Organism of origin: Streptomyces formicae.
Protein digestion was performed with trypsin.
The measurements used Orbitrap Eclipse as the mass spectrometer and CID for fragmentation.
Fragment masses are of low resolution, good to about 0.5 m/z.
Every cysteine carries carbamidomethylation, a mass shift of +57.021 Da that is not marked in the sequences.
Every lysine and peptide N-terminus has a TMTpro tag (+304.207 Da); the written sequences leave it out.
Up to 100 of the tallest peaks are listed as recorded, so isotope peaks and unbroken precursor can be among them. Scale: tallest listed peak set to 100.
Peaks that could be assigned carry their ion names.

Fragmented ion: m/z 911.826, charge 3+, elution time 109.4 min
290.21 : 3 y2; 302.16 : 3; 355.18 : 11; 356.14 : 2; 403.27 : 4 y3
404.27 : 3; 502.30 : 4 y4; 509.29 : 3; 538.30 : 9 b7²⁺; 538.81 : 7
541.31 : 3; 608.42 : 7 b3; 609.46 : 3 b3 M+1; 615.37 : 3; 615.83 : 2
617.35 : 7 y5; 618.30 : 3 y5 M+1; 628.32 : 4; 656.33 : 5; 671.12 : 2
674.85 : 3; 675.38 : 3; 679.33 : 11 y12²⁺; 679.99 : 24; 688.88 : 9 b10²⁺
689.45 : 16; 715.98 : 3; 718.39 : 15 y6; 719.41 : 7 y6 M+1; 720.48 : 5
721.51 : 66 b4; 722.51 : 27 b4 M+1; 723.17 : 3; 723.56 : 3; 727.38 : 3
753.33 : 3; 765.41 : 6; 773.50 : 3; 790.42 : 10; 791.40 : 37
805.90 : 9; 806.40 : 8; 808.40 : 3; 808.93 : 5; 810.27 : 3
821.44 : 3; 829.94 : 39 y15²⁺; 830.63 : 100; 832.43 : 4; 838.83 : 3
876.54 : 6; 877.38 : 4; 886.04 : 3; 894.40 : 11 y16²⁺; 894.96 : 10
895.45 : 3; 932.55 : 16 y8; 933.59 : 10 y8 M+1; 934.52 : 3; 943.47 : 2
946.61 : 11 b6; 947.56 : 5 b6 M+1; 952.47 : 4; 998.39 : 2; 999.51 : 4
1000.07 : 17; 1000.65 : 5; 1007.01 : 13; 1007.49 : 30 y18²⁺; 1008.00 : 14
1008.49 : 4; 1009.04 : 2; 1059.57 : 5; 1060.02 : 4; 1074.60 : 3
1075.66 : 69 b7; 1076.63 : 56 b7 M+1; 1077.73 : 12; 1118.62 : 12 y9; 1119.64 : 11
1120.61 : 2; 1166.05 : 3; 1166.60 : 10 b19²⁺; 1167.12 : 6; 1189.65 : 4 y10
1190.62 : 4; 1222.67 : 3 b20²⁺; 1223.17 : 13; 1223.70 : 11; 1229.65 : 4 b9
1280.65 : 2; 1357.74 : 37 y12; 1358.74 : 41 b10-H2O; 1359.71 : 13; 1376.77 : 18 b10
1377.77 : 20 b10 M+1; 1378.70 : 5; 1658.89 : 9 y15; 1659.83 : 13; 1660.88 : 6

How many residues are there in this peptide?
22 amino acid residues.

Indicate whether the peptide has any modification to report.
No modifications to list.

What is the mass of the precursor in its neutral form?
With 1.00728 as the proton mass, (m/z − 1.00728) × 3 = 2732.456 Da.

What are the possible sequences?
VGFLPQEPGFPAAWTITDVLDR
Estimated confidence: 99%

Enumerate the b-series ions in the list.
b3, b4, b6, b7, b9, b10, b19 and b20.

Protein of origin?
ATPase component of ABC transporter (KY5_0005c, A0A291QNM4), residues 87 to 108.

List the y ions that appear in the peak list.
y2, y3, y4, y5, y6, y8, y9, y10, y12, y15, y16 and y18.

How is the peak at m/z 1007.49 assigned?
The annotation at m/z 1007.49 is y18²⁺, which stands for the last 18 residues (PQEPGFPAAWTITDVLDR), charge 2+.